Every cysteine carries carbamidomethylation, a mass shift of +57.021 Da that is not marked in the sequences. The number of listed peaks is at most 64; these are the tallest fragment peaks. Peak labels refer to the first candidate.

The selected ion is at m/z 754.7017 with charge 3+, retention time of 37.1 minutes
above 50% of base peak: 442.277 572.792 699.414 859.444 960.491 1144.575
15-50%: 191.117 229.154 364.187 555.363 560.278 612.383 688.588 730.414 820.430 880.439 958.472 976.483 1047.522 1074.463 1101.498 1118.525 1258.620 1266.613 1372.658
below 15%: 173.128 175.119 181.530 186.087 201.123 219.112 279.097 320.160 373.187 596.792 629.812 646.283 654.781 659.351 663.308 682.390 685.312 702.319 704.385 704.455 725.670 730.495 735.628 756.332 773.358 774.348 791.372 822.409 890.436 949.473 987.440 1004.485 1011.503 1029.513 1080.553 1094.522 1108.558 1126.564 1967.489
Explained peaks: nothing assigned
Candidate peptides: unassigned
Neutral mass: 2261.083 Da

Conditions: This sample is of Homo sapiens origin. The sample: strain: JVM2; material: nuclear protein extract; genotype: BioID2 only (control); treatment: doxycycline 0.1 ug/mL and biotin 50 uM; time: 24 h; extract: streptavidin pull-down of biotinylated proteins. The sample was digested using trypsin. Instrument: Orbitrap Fusion Lumos (fragmentation by HCD).